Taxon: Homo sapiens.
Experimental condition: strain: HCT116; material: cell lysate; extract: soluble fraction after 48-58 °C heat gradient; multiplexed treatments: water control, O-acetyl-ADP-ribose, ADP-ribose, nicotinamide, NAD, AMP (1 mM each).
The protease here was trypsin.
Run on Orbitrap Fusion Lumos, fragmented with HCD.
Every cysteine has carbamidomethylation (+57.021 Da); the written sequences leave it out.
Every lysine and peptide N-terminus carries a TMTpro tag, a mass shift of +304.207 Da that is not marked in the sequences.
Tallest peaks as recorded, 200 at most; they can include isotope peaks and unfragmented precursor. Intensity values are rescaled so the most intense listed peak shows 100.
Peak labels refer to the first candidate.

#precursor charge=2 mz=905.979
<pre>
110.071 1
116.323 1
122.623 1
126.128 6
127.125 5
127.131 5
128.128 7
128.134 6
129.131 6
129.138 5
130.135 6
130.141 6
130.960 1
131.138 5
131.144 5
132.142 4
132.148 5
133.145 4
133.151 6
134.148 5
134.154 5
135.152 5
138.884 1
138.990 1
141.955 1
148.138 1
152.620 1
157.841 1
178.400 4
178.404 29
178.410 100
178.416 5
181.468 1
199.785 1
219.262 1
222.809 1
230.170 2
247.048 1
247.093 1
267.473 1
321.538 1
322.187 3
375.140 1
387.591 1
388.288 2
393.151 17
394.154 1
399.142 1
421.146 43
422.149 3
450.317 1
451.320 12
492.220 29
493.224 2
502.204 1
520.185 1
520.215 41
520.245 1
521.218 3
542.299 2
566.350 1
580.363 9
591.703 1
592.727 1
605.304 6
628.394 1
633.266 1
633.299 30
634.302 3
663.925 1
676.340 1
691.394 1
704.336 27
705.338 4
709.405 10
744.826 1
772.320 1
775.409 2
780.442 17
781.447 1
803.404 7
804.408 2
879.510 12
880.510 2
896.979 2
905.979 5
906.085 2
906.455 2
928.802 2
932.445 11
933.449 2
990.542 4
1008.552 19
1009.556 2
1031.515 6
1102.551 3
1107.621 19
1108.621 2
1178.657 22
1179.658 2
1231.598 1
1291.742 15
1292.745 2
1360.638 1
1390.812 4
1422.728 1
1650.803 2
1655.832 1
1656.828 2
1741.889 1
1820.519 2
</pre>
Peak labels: 704.336 b3, 1008.552 y6, 1107.621 y7, 879.510 y5, 451.320 y1, 932.445 b5, 803.404 b4, 128.128 reporter, 128.134 reporter, 130.141 reporter, 133.151 reporter, 130.135 reporter, 129.131 reporter, 126.128 reporter, 127.125 reporter, 129.138 reporter, 135.152 reporter, 132.148 reporter, 905.979 prec²⁺, 134.154 reporter, 127.131 reporter, 134.148 reporter, 131.138 reporter, 131.144 reporter, 133.145 reporter, 132.142 reporter, 990.542 y6-H2O, 705.338 b3+i, 775.409 a4, 1108.621 y7+i, 880.510 y5+i, 1009.556 y6+i, 933.449 b5+i, 896.979 prec-H2O²⁺, 804.408 b4+i, 676.340 a3, 110.071 imm(H), 1360.638 b9
Call: M[Oxidation]HDVEDELAK [60%]; else other [40%]